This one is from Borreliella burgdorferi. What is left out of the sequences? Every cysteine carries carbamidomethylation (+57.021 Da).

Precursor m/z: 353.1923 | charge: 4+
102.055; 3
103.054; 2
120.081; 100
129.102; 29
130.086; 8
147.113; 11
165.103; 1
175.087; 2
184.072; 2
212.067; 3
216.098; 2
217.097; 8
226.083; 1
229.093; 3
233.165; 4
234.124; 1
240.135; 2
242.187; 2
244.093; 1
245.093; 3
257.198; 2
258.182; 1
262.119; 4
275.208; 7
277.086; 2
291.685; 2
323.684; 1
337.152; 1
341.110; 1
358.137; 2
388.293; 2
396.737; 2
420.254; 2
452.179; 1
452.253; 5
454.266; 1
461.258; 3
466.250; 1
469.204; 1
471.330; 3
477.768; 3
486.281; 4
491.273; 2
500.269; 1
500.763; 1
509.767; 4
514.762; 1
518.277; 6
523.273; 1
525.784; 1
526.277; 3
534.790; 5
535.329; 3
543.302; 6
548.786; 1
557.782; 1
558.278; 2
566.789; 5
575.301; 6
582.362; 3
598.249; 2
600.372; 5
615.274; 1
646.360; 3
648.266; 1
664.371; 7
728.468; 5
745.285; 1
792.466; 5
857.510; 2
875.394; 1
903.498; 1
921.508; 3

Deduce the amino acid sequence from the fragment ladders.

A neutral mass of 1408.740 Da follows from the precursor at m/z 353.1923 with charge 4+.

y ladder, read from the C-terminal end, beginning with water plus a proton (19.018):
y1 147.113: +128.095 = K
y2 275.208: +128.095 = K
y3 388.293: +113.085 = L/I
y4 535.329: +147.036 = M(+15.99)
y5 664.371: +129.042 = E
y6 792.466: +128.095 = K
y7 921.508: +129.042 = E
Last y ion to MH+: 488.24 = a gap (residues unknown)

Sequence with mass gaps: <gap 488.24>EKEM[+15.9949]LKK. L is written for L/I.

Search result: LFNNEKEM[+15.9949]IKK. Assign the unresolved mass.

LFNN accounts for the 488.24 gap (calc. 488.238).
The peptide's calculated mass is 1408.738 Da.

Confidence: very strong, 99%
Assigned peaks: 147.113 y1; 275.208 y2; 388.293 y3; 535.329 y4; 664.371 y5; 792.466 y6; 396.737 y6++; 921.508 y7; 461.258 y7++; 518.277 y8++; 575.301 y9++; 129.102 y1-H2O; 130.086 y1-NH3; 257.198 y2-H2O; 258.182 y2-NH3; 471.330 y4-CH4SO; 600.372 y5-CH4SO; 646.360 y5-H2O; 323.684 y5-H2O++; 728.468 y6-CH4SO; 857.510 y7-CH4SO; 903.498 y7-H2O; 452.253 y7-H2O++; 486.281 y8-CH4SO++; 509.767 y8-NH3++; 543.302 y9-CH4SO++; 566.789 y9-NH3++; 233.165 a2; 216.098 internal NE-CO; 226.083 internal NE-H2O; 229.093 internal NN; 234.124 internal FN-CO; 242.187 internal IK; 244.093 internal NE; 262.119 internal FN; 277.086 internal EM[+15.9949]; 358.137 internal NNE; 102.055 Imm-E; 120.081 Imm-F